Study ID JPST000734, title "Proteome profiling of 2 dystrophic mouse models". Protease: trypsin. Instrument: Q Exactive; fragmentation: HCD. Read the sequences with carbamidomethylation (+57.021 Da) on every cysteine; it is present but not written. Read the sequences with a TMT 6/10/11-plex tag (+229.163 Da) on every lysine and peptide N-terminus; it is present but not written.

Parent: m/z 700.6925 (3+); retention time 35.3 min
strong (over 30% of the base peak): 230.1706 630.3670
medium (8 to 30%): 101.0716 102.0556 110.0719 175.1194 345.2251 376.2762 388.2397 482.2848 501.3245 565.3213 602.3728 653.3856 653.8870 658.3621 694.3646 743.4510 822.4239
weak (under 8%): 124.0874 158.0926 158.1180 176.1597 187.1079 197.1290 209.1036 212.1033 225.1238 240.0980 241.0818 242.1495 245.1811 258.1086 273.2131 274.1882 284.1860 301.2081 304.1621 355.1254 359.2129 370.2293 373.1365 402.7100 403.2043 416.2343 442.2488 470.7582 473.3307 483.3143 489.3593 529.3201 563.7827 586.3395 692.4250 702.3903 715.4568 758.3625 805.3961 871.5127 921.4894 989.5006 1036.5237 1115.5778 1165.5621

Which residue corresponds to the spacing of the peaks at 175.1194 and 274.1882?
The residue matching the gap of 99.0688 is valine (V), residue mass 99.0684.

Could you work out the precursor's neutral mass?
2099.056 Da, calculated as (m/z − 1.00728) × 3.

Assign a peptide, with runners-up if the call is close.
  ASLELQEDVQEM(+15.99)HAVR (confident)

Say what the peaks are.
630.3670 b4, 230.1706 tag ion, 501.3245 b3, 175.1194 y1, 110.0719 immonium H, 743.4510 b5, 388.2397 b2, 822.4239 y7-CH4SO, 694.3646 y6-CH4SO, 345.2251 y3, 102.0556 immonium E, 602.3728 a4, 565.3213 y5-CH4SO, 482.2848 y4, 101.0716 immonium Q, 301.2081 b1, 1036.5237 y9-CH4SO, 1115.5778 b8, 473.3307 a3, 242.1495 internal-LQ, 871.5127 b6, 274.1882 y2, 921.4894 y8-CH4SO, 258.1086 internal-QE, 158.0926 y1-NH3, 355.1254 internal-QED-H2O, 273.2131 a1, 209.1036 internal-HA, 1165.5621 y10-CH4SO, 370.2293 b2-H2O, 483.3143 b3-H2O, 758.3625 y6, 373.1365 internal-QED, 715.4568 a5, 240.0980 internal-QE-H2O

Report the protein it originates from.
5-aminolevulinate synthase, non-specific, mitochondrial (Alas1, Q8VC19), residues 128 to 143.

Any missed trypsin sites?
No missed sites.

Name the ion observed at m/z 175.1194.
m/z: 175.1194 | Ion: y1 | Description: the last residue (R), charge 1+